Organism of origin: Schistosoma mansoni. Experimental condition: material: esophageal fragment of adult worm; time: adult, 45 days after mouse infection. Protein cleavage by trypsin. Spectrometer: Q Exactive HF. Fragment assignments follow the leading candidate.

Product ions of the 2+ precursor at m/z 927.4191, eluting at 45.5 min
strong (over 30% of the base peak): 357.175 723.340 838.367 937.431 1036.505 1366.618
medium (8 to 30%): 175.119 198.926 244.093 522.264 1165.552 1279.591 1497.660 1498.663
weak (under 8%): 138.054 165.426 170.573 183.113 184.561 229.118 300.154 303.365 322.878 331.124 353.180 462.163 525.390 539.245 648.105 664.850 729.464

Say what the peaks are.
175.119 y1 +R | 522.264 y4 +PYS | 723.340 y6 +SN | 838.367 y7 +D | 937.431 y8 +V | 1036.505 y9 +V | 1165.552 y10 +E | 1279.591 y11 +N | 1366.618 y12 +S | 1497.660 y13 +M | 229.118 b2 +ID | 357.175 b3 +Q | 244.093 DQ internal | 331.124 SNE internal | 462.163 DQMS internal | 1498.663 y13 iso1

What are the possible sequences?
{"IDQMSNEVVDSNPYSR": "99%"}